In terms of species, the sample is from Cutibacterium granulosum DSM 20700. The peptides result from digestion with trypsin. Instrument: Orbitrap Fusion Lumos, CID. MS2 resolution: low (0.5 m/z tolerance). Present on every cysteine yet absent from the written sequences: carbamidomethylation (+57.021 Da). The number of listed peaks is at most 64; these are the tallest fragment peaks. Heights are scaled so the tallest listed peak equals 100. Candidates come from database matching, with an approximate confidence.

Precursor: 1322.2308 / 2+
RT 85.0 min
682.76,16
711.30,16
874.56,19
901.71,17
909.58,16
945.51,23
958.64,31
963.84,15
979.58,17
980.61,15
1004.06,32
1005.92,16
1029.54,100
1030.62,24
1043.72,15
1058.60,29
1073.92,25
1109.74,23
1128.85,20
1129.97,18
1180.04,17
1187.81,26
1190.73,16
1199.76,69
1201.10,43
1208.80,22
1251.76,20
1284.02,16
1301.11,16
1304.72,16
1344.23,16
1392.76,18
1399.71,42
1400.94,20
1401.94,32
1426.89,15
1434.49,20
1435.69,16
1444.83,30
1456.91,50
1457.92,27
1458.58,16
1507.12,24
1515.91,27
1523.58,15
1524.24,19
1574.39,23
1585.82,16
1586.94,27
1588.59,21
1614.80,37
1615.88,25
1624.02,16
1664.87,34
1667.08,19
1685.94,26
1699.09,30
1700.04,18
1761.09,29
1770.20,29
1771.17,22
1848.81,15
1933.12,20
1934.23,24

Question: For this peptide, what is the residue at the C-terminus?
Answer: Arginine, written R.

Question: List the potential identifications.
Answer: LGDKPTVYALEGSIAVAGSLVQWLR, high

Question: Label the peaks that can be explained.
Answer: y7 = 901.71, y8 +G = 958.64, y9 +A = 1029.54, y10 +V = 1128.85, y11 +A = 1199.76, y13 +SI = 1399.71, y14 +G = 1456.91, y15 +E = 1585.82, y16 +L = 1699.09, y17 +A = 1770.20, y18 +Y = 1933.12, y22^2+ = 1180.04, b7 = 711.30, b8 +Y = 874.56, b9 +A = 945.51, b10 +L = 1058.60, b11 +E = 1187.81, b14 +GSI = 1444.83, b15 +A = 1515.91, b16 +V = 1614.80, b17 +A = 1685.94, b14-H2O = 1426.89, y10 M+1 = 1129.97, y14 M+1 = 1457.92, b16 M+1 = 1615.88, y16 M+1 = 1700.04, y17 M+1 = 1771.17, y18 M+1 = 1934.23

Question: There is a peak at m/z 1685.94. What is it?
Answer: m/z 1685.94 corresponds to b17, i.e. the first 17 residues (LGDKPTVYALEGSIAVA), charge 1+.

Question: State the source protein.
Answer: Glycerol kinase (glpK, A0A9X5LUC9), residues 297 to 321; number of other genes with the same peptide: 1.